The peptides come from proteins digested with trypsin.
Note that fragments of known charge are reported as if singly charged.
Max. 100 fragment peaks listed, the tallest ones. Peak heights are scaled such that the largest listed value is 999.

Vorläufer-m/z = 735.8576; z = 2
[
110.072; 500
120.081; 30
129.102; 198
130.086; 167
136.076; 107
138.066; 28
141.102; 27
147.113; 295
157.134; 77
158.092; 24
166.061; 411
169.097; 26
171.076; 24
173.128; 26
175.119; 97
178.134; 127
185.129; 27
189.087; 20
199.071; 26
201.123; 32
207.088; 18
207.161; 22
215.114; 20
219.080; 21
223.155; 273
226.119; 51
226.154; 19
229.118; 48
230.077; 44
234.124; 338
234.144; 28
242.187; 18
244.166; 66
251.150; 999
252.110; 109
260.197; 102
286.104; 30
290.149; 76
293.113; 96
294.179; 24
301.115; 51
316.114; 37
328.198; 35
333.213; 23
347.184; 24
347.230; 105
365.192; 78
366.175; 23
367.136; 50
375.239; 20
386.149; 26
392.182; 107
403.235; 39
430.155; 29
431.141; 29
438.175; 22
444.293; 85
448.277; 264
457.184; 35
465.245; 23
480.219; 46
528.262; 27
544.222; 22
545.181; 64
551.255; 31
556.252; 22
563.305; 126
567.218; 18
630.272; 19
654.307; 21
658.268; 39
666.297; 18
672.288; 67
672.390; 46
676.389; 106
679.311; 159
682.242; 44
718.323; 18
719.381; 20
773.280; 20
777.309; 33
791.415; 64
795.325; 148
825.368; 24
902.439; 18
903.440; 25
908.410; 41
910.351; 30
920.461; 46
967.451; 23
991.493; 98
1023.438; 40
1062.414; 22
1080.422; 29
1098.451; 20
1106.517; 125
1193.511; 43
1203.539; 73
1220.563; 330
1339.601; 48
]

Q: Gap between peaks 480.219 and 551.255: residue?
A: The distance between the peaks is 71.036, which fits the residue mass of alanine (A), 71.037.

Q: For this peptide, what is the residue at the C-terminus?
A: K, that is, lysine.

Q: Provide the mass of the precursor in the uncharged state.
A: 1469.701 Da, i.e. (m/z − 1.00728) × 2.

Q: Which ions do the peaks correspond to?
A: y1 +K 147.11, y2 +I 260.20, y3 +S 347.23, y4 +T 448.28, y5 +D 563.31, y6 +I 676.39, y7 +D 791.42, y8 +E 920.46, y9 +A 991.49, y10 +D 1106.52, y11 +N 1220.56, y12^2+ +H 679.31, b2 +LH 251.15, b3 +N 365.19, b4 +D 480.22, b5 +A 551.26, b7 +ED 795.33, b8 +I 908.41, b9 +D 1023.44, y1-H2O 129.10, y1-NH3 130.09, y2-H2O 242.19, y8-H2O 902.44, y11-NH3 1203.54, y12-H2O 1339.60, b3-H2O 347.18, b7-H2O 777.31, b11-H2O 1193.51, a2 223.16, TS-H2O internal 171.08, SI-CO internal 173.13, TS internal 189.09, SI internal 201.12, DI internal 229.12, ND internal 230.08, HN internal 252.11, NDA internal 301.12, DAE internal 316.11, HND internal 367.14, NDAE internal 430.16, DAED internal 431.14, HNDA internal 438.18, Imm-H 110.07

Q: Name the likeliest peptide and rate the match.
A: LHNDAEDIDTSIK, 99%

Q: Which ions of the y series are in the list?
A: y1, y2, y3, y4, y5, y6, y7, y8, y9, y10, y11 and y12.

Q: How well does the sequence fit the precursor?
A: Compared with the calculated m/z (735.8572), the error amounts to +0.6 ppm.

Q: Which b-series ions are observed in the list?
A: b2, b3, b4, b5, b7, b8 and b9.

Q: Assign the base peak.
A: The ion observed at m/z 251.150 is b2. It represents the first 2 residues (LH), charge 1+.